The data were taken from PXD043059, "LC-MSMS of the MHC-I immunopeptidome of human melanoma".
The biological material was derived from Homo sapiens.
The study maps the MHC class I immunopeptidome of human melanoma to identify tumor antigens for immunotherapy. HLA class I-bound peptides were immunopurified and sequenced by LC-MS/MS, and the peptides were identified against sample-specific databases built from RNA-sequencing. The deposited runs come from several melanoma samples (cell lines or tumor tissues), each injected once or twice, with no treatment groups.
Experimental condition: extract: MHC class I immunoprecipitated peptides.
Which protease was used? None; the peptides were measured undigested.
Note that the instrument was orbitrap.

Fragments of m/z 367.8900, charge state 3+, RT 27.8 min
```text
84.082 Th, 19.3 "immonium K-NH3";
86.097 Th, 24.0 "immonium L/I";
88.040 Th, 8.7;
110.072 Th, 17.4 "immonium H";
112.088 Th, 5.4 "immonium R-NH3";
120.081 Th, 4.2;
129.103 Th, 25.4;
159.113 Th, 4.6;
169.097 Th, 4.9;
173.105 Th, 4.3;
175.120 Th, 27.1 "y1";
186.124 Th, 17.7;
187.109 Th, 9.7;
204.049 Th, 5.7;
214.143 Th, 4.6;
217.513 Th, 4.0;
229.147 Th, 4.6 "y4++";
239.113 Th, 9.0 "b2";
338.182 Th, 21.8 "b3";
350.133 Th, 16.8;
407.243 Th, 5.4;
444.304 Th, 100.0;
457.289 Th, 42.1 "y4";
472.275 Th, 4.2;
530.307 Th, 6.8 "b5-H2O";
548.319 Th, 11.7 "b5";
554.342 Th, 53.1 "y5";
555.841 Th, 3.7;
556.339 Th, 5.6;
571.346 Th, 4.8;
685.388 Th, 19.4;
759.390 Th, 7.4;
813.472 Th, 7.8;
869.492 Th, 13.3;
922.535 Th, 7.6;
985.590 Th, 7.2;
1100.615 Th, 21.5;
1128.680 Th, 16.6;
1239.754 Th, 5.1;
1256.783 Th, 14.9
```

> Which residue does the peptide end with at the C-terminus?
Arginine [R].

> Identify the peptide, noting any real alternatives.
1. HTVPLPPKGR (high)

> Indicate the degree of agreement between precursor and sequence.
The error is +2.5 ppm relative to the theoretical m/z of 367.8891.

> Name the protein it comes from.
Complex I assembly factor TMEM126B, mitochondrial (TMEM126B, Q8IUX1), residues 172 to 181.